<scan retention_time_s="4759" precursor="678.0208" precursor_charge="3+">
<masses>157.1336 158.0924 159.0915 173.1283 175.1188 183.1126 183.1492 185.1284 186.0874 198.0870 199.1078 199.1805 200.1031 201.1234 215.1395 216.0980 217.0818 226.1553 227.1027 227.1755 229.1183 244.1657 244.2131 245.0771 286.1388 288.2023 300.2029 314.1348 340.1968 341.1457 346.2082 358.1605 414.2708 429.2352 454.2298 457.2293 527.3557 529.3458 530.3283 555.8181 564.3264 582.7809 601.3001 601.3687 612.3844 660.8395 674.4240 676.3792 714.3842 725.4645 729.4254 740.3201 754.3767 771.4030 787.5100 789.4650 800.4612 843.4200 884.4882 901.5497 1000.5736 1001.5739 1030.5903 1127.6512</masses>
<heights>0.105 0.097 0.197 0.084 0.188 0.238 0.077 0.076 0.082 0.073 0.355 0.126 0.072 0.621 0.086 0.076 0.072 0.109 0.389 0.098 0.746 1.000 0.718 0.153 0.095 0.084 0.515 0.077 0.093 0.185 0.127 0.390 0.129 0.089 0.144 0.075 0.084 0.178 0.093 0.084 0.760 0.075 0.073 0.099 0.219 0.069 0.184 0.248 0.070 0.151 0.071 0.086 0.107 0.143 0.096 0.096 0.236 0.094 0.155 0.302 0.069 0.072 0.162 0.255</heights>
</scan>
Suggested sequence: NATNVDAAFQSIAQAAIAQK
Est. probability: 90%
PTMs: none
Elemental formula: C87H142N26O30
Monoisotopic mass: 2031.0385 Da
Mass error: +1.0 ppm
Source protein: Small GTPase Rab7A (EHI_192810, A0A8U0WPK6)
Species: Entamoeba histolytica
Observed mass: 2031.041 Da
Explained peaks:
158.0924 a2
186.0874 b2
346.2082 y3
530.3283 y5
555.8181 y11-18^2
601.3687 y6
729.4254 y7
740.3201 b8-17
800.4612 y8
1000.5736 y10
1001.5739 y10 iso1
Likely also present: IDPENLFIGIPK, 2+, precursor 678.38. Ions: b2 229.1183, y2 244.1657, y4 414.2708, y5 527.3557, y6 674.4240, y7 787.5100, y8 901.5497, y9 1030.5903, y10 1127.6512

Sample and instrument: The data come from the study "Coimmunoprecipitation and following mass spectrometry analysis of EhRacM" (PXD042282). The sample comes from Entamoeba histolytica HM-1:IMSS. Experimental condition: strain: HM-1:IMSS; material: trophozoites; genotype: empty vector (pEhEx-HA mock); treatment: DSP crosslinking; medium: BIS medium; extract: anti-HA co-immunoprecipitation eluate. The protease used was trypsin. The mass spectrometer used for acquisition was Orbitrap Fusion Lumos.